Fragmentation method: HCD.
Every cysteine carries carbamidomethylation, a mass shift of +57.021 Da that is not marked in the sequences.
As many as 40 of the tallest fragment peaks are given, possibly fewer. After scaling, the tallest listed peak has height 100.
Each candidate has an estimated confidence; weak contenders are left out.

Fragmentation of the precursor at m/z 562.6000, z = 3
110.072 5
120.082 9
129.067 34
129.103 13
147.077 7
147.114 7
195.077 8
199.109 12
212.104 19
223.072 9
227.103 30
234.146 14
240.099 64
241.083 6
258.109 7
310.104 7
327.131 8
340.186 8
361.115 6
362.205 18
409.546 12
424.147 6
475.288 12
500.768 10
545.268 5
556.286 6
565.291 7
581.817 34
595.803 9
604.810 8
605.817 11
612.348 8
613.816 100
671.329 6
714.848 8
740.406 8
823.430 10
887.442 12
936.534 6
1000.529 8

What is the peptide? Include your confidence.
- EQSDPELM[Oxidation]QHLGASK, probability 99%

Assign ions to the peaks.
{"110.072": "immonium H", "129.067": "internal GA", "129.103": "y1-H2O", "147.114": "y1", "199.109": "internal PE-CO", "227.103": "internal PE", "234.146": "y2", "240.099": "b2-H2O", "241.083": "b2-NH3", "258.109": "b2", "327.131": "b3-H2O", "340.186": "internal PEL", "362.205": "y4", "475.288": "y5", "500.768": "y9++", "556.286": "y10-H2O++", "565.291": "y10++", "581.817": "y11-CH4SO++", "604.810": "y11-H2O++", "612.348": "y6", "613.816": "y11++", "671.329": "y12++", "714.848": "y13++", "740.406": "y7", "887.442": "y8", "936.534": "y9-CH4SO", "1000.529": "y9"}

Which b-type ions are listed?
b2.